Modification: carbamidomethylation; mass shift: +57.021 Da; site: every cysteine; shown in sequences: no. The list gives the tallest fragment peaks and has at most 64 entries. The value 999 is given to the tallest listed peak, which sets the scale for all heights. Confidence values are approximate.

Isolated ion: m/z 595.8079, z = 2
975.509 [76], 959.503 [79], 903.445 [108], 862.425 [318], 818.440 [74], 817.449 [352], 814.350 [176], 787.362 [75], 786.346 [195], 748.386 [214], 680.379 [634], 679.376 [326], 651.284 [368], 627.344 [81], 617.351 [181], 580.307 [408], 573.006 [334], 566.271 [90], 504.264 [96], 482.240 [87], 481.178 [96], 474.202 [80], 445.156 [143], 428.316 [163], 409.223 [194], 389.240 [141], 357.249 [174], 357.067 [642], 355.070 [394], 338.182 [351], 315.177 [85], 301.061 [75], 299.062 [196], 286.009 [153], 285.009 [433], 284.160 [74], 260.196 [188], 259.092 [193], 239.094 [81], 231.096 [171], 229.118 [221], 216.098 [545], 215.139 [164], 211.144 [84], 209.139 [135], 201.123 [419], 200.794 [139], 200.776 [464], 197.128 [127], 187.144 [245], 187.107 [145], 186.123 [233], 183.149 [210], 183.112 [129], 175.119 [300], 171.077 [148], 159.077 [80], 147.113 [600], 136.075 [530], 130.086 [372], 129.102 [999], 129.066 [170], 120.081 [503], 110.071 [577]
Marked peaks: 147.113 [y1]; 389.240 [y3]; 504.264 [y4]; 617.351 [y5]; 748.386 [y6]; 862.425 [y7]; 975.509 [y8]; 216.098 [b2]; 129.102 [y1-H2O]; 130.086 [y1-NH3]
Peptide: TNINMIDLEK
Match probability: 98%
Also possible: nothing close
Modifications: none | Formula: C50H87N13O18S | Monoisotopic mass: 1189.6013 Da | Intensity explained: 22% | Protein: Uncharacterized protein LOC408589 isoform X1 (408589, A0A7M7TFQ8) | Measured neutral mass: 1189.601 Da

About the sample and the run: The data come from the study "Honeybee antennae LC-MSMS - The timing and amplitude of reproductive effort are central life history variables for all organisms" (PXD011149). This sample is of Apis mellifera origin. Cleavage enzyme: trypsin. What were the spectra measured on? Q Exactive.